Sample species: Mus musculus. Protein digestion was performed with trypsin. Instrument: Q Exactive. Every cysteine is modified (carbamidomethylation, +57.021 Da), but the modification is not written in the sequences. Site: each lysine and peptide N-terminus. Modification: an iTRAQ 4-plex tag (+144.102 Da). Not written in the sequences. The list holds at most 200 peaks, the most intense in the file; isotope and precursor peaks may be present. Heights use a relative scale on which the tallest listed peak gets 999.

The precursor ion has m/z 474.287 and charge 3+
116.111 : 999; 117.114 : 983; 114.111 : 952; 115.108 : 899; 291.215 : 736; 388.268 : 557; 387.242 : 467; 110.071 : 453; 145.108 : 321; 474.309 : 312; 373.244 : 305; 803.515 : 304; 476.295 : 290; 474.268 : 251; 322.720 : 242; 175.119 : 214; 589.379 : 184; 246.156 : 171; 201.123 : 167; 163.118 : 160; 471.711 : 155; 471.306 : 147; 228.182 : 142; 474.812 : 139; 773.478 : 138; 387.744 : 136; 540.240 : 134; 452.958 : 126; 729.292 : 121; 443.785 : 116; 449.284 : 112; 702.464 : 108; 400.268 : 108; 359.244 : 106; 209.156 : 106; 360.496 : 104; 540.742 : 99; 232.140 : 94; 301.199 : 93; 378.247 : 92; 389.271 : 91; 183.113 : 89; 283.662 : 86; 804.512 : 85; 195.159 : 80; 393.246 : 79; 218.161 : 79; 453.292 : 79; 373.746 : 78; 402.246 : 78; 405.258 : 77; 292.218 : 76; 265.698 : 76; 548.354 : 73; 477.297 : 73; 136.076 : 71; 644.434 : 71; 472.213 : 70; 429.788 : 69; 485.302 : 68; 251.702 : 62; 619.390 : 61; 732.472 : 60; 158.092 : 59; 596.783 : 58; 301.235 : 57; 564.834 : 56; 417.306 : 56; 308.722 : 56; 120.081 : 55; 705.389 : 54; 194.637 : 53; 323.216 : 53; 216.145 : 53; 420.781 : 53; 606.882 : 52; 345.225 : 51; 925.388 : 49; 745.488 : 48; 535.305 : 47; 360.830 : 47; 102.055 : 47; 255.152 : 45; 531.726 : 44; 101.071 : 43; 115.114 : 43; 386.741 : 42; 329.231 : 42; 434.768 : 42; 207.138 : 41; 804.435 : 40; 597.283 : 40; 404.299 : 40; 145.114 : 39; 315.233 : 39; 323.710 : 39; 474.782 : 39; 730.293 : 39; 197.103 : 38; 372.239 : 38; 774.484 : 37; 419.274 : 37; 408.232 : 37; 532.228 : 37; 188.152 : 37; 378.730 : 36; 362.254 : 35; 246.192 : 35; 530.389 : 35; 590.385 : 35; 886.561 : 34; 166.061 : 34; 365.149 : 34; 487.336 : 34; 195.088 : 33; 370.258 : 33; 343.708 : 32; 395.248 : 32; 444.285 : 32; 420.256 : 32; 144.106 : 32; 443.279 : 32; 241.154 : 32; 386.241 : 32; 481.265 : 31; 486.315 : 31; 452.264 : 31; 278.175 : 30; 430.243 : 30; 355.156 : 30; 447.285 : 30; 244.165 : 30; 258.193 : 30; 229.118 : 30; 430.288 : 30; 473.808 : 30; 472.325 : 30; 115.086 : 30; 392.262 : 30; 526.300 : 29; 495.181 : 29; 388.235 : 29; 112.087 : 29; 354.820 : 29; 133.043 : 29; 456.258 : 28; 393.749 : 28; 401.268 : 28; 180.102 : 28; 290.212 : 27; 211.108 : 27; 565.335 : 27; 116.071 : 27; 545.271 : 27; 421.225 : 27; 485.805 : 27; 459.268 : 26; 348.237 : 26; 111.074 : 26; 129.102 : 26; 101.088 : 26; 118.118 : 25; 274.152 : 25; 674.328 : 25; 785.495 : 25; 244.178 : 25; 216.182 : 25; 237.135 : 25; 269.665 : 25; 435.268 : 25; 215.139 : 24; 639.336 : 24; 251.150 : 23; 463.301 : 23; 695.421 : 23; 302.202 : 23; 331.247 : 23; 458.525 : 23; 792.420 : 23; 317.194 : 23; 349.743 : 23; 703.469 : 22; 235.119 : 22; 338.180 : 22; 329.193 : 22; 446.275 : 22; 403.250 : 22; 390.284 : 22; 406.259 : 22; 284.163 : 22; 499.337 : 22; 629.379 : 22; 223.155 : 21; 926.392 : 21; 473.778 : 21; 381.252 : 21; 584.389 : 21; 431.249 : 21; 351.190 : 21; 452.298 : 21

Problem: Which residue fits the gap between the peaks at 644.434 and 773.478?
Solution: The spacing of 129.044 matches glutamate (E), whose residue mass is 129.043.

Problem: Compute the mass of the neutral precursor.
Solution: Subtract 1.00728 from the m/z and multiply the result by 3: 1419.839 Da.

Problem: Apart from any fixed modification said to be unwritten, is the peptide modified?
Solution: Yes. Modification list: oxidation on M6.

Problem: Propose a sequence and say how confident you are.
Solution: KINELM(+15.99)PK
Confidence: 99%

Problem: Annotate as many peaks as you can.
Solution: 291.22 is y1, 388.27 is y2, 194.64 is y2^2, 535.31 is y3, 417.31 is b1, 209.16 is b1^2, 530.39 is b2, 265.70 is b2^2, 644.43 is b3, 322.72 is b3^2, 773.48 is b4, 387.24 is b4^2, 886.56 is b5, 443.79 is b5^2, 370.26 is y2-18, 471.31 is y3-64, 584.39 is y4-64, 378.73 is b4-17^2, 452.96 is precursor-64^3, 102.06 is imm(E), 145.11 is tag ion, 114.11 is reporter, 115.11 is reporter, 115.11 is reporter, 116.11 is reporter, 117.11 is reporter, 118.12 is reporter M+1, 292.22 is y1 M+1, 387.74 is b4^2 M+1, 389.27 is y2 M+1, 444.29 is b5^2 M+1, 453.29 is precursor-64^3 M+1, 774.48 is b4 M+1

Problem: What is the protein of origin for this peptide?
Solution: Mesencephalic astrocyte-derived neurotrophic factor (Manf, Q9CXI5), residues 160 to 167.

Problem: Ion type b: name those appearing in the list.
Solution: b1, b2, b3, b4 and b5.

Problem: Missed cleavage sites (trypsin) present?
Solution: Total missed: 1 (after K1).

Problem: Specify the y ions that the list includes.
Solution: y1, y2 and y3.